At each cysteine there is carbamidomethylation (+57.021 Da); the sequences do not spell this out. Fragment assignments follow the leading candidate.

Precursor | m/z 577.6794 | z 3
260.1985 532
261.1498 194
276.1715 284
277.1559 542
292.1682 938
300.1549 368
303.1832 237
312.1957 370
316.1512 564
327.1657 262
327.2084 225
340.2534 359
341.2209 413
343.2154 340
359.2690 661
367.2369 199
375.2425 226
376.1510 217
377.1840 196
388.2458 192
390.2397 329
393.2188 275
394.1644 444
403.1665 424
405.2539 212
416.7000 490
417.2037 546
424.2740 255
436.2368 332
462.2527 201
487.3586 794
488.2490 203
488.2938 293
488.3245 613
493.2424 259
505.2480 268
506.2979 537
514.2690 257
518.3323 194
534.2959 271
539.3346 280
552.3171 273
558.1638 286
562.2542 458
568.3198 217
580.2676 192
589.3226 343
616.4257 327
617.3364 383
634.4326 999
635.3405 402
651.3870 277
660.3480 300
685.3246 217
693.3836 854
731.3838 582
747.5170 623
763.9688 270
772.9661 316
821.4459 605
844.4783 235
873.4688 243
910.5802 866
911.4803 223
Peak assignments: 634.4326 is y5, 910.5802 is y7, 487.3586 is y4, 359.2690 is y3, 747.5170 is y6, 488.3245 is int. IFKV, 821.4459 is b7, 316.1512 is b3, 417.2037 is b4, 506.2979 is int. TYKI, 260.1985 is y2, 562.2542 is b5-18, 394.1644 is int. ETY, 390.2397 is int. IYI, 772.9661 is y12^2+, 393.2188 is int. TYK, 763.9688 is y12-18^2+, 375.2425 is int. FKV, 376.1510 is int. ETY-18, 568.3198 is int. YKIY, 405.2539 is int. YKI, 580.2676 is b5
Assignment: SVETYKIYIFKVLK
Assignment confidence: 99%
Modifications: none; Elemental formula: C85H135N17O21; Error: +8.4 ppm
Apparently also in the isolation window: TPLLAAWVER (2+, m/z 578.34): 312.1957 is b3, 660.3480 is y5, 731.3838 is y6, 844.4783 is y7

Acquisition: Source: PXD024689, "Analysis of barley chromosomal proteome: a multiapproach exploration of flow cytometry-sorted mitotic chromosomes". The sample comes from Hordeum vulgare. Sample details: strain: Morex. Proteolytic enzyme: trypsin. Source instrument: maXis.